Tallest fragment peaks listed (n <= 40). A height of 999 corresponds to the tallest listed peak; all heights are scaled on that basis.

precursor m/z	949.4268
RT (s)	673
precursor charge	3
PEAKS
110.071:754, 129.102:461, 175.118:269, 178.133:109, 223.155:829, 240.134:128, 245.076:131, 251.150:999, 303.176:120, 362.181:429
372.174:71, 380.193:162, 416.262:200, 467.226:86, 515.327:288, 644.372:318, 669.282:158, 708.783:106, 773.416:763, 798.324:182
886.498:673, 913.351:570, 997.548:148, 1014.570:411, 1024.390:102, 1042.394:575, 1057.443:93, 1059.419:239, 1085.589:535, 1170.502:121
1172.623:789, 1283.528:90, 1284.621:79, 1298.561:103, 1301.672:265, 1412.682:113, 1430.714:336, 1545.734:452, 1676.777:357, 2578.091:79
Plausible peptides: {"HLESSDEDEKMDEESAQIEEVLQR": "99%"}
Formula: C115H184N32O50S; Mass error: +0.9 ppm; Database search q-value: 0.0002; Observed mass: 2845.259 Da; Order not shown by the fragments: H1-L2, S5-D6, A16-Q17
Peaks accounted for:
ion	m/z
immonium H	110.071
y1	175.118
a2	223.155
int DE	245.076
b2	251.150
y2	303.176
b3-H2O	362.181
int IEE	372.174
b3	380.193
y3	416.262
b4	467.226
y4	515.327
y5	644.372
b6	669.282
b12++	708.783
y6	773.416
b7	798.324
y7	886.498
b8	913.351
b9-H2O	1024.390
b9	1042.394
y9	1085.589
b10	1170.502
y10	1172.623
b11-H2O	1283.528
y22++	1298.561
y11	1301.672
y12	1430.714
y13	1545.734
y14	1676.777
y22-H2O	2578.091

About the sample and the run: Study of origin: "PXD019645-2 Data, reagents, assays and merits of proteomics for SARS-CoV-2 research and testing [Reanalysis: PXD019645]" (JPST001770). For digestion, trypsin was used. What were the spectra measured on? Orbitrap Fusion Lumos.